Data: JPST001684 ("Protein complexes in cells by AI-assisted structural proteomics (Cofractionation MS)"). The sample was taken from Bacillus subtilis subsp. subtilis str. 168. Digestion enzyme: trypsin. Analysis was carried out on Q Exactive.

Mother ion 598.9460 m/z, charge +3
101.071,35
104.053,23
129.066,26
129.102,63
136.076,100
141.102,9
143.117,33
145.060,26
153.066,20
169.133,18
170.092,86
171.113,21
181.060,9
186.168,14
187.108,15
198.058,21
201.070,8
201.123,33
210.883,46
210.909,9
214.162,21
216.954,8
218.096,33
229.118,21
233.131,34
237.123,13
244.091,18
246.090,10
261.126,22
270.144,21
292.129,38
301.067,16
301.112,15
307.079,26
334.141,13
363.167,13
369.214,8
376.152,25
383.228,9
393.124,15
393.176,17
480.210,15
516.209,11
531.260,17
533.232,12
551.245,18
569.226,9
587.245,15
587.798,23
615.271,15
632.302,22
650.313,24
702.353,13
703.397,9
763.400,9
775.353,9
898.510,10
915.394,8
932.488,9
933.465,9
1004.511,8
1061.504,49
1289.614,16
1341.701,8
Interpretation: NMM[Oxidation]IDIGADDKEDAIK (prob. 90%)
Modified residues: oxidation on M3; Chemical formula: C73H123N19O29S2; Theoretical neutral mass: 1793.8176 Da; Error: -0.8 ppm; Bond coverage: 6 of 15; Source protein: Putative aminopeptidase YtoP (ytoP, O34924); Taxon: Bacillus subtilis; Neutral mass: 1793.816 Da; Order taken from the database: N1-M2, G7-D10, K11-K16
Fragment matches: {"immonium M": 104.05, "y1-18": 129.10, "a2": 218.10, "b2": 246.09, "b3": 393.12, "y10(2+)": 531.26, "y11(2+)": 587.80, "y6": 703.40, "y10": 1061.50, "y12": 1289.61}